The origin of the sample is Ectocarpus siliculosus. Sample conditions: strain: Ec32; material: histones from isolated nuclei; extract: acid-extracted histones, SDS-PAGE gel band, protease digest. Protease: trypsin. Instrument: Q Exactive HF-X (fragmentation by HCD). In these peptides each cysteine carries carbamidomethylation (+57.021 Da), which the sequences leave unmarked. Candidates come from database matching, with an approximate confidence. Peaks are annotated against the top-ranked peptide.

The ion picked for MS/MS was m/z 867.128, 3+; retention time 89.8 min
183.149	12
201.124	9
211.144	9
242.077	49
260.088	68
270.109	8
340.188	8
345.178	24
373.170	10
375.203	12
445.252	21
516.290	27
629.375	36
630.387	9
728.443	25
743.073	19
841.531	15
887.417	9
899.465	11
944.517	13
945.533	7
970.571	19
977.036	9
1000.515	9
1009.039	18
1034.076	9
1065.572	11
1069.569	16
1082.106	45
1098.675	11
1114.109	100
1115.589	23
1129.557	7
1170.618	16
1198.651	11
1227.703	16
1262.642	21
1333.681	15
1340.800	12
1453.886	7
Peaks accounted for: internal LP-CO = 183.149, internal LP = 211.144, b3-H2O+ = 242.077, b3+ = 260.088, internal PLE = 340.188, a4+ = 345.178, b4+ = 373.170, y5+ = 445.252, y6+ = 516.290, y7+ = 629.375, y8+ = 728.443, y9+ = 841.531, y18++ = 944.517, y10+ = 970.571, y19-CH4SO++ = 977.036, y19-NH3++ = 1000.515, y19++ = 1009.039, y20++ = 1065.572, y21-CH4SO++ = 1082.106, y11+ = 1098.675, y21++ = 1114.109, y12+ = 1227.703, y13+ = 1340.800, y14+ = 1453.886
Top hit: GSDLPLEEM(+15.99)SALLEKELVIAGAAAR
Certainty: almost certain, 99%
Modified residues: oxidation on M9
Theoretical neutral mass: 2598.3575 Da
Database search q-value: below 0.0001
Protein: fructose-bisphosphate aldolase (FBA1, D7FPZ7)
Residues: 376-400
Organism: Ectocarpus siliculosus
Observed mass: 2598.362 Da
Residues whose order the peaks leave open: G1-D3, E8-A11, G21-R25
Probable second peptide in the scan: EASIYTGITLAEYFR [z=2] - y7+ = 899.465, y9+ = 1069.569, y10+ = 1170.618, y11+ = 1333.681